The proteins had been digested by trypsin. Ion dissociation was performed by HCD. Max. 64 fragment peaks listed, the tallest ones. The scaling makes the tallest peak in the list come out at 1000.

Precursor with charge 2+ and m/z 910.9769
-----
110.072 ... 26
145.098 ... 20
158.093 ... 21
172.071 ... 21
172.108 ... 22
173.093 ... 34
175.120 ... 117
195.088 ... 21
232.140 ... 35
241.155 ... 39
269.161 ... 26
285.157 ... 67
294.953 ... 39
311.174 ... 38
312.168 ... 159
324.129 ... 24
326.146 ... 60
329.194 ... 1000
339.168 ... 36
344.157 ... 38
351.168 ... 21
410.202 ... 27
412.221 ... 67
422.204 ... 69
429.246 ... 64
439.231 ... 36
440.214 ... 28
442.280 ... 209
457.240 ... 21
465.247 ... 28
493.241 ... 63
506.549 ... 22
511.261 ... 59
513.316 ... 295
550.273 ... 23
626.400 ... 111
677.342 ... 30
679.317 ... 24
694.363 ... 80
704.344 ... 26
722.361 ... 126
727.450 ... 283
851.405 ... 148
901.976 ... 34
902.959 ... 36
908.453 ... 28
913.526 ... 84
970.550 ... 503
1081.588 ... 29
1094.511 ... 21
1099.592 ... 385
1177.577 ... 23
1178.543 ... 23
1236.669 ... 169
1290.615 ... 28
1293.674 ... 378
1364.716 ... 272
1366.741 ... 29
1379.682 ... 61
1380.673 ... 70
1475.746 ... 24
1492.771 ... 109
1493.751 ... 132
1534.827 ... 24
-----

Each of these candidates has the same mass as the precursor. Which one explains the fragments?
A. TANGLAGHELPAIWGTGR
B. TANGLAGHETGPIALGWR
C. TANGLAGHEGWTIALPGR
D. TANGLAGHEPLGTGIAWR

C: TANGLAGHEGWTIALPGR.

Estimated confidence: very strong
Matched peaks:
110.072  imm H
145.098  a2
158.093  y1-NH3
172.071  internal NG
173.093  b2
175.120  y1
195.088  internal GH
232.140  y2
285.157  internal NGL
312.168  y3-NH3
324.129  internal GHE
326.146  b4-H2O
329.194  y3
344.157  b4
429.246  a5
439.231  b5-H2O
440.214  b5-NH3
442.280  y4
457.240  b5
513.316  y5
626.400  y6
694.363  a8
704.344  b8-H2O
722.361  b8
727.450  y7
851.405  b9
901.976  p-H2O^2
913.526  y8
970.550  y9
1081.588  y10-H2O
1094.511  b11
1099.592  y10
1290.615  b13-H2O
1293.674  y12
1364.716  y13
1379.682  b14
1475.746  b15-NH3
1492.771  b15
1534.827  y15